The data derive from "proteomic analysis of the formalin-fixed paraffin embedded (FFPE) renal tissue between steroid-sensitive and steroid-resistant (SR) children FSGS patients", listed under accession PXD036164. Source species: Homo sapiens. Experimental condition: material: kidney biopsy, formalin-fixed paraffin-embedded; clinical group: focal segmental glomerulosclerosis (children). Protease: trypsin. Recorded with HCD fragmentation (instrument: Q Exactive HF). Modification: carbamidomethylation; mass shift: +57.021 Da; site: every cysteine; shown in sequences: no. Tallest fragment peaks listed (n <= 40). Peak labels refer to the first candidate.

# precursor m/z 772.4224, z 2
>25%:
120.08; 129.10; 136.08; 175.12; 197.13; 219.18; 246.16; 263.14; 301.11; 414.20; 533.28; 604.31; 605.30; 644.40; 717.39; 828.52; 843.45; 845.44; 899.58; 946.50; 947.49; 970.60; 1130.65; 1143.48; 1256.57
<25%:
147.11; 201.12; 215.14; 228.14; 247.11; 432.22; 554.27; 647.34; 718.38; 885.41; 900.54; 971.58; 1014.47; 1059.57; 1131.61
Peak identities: 175.12 [y1], 644.40 [y6], 828.52 [y8], 899.58 [y9], 970.60 [y10], 1130.65 [y11], 301.11 [b3], 414.20 [b4]
Best hit: [Formyl]-SANLCAAALAAILTR (confidence 0.90)
Modifications: formylation on the N-terminus
Elemental formula: C65H114N20O21S
Share of listed intensity explained: 23%
Bond coverage: 7 of 14
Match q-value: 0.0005
Species: Homo sapiens
Measured neutral mass: 1542.830 Da
Order not shown by the fragments: S1-N3, A8-L9, A10-T14